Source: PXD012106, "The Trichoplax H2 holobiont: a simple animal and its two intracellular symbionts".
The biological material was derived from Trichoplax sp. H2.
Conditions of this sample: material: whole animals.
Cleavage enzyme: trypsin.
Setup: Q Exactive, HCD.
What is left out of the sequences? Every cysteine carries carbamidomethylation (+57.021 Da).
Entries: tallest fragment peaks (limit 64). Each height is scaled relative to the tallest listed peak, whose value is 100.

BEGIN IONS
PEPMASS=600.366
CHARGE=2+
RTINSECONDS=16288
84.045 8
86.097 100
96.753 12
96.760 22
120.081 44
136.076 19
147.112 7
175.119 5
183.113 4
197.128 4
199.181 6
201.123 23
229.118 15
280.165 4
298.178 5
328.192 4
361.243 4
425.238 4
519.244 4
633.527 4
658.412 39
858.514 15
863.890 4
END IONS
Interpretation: LDITVPLSLTK
Confidence: confident
Mods: none; Molecular formula: C55H98N12O17; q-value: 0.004; Source protein: Aminopeptidase (TRIADDRAFT_63982, B3S0G5); Protein positions: 696-706; Measured neutral mass: 1198.717 Da
Ion assignments: 86.10 [immonium L/I]; 147.11 [y(1)]; 197.13 [int(VP)]; 201.12 [a(2)]; 229.12 [b(2)]; 361.24 [y(3)]; 425.24 [b(4)-H2O]; 658.41 [y(6)]